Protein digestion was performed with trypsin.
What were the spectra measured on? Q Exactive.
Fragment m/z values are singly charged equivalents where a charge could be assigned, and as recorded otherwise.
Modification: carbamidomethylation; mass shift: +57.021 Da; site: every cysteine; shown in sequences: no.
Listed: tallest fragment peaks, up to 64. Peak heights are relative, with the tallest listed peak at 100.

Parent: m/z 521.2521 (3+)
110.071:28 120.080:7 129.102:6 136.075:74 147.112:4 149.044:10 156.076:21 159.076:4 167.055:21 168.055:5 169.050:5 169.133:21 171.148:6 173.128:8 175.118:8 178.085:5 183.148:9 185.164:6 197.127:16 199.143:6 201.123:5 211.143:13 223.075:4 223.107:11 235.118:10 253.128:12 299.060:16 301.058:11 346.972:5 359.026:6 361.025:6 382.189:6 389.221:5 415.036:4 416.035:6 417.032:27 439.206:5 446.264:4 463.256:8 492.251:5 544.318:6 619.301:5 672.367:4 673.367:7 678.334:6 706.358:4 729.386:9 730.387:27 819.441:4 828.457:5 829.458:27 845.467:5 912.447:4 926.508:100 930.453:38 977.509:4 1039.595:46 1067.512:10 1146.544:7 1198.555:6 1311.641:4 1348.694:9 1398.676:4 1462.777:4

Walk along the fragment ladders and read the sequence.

A neutral mass of 1560.734 Da follows from the precursor at m/z 521.2521 with charge 3+.

Beginning at water plus a proton (19.018), read the y ions from the C-terminus:
y1 156.076: +137.058 = H
y2 253.128: +97.052 = P
y3 439.206: +186.078 = W
y ion 930.453: +491.247 = a stretch of undetermined residues
y ion 1067.512: +137.059 = H
y ion 1198.555: +131.043 = M
y ion 1311.641: +113.086 = L/I
y ion 1398.676: +87.035 = S
Step from the last y ion to MH+: 163.07 = Y

Partial sequence: YSLMH[491.247]WPH. I and L are not distinguished.

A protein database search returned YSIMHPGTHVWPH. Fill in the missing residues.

491.247 Da is PGTHV, whose residues add up to 491.249.
The peptide's calculated mass is 1560.730 Da.

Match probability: 99%
Peak identities: y1+ (156.08), y2+ (253.13), y3+ (439.21), y8+ (930.45), y9+ (1067.51), y10+ (1198.56), y11+ (1311.64), y12+ (1398.68), y2-H2O+ (235.12), y8-H2O+ (912.45), a2+ (223.11), int(IMH) (382.19), int(PGTHV) (492.25), int(PGTHVW) (678.33), imm H (110.07), imm Y (136.08)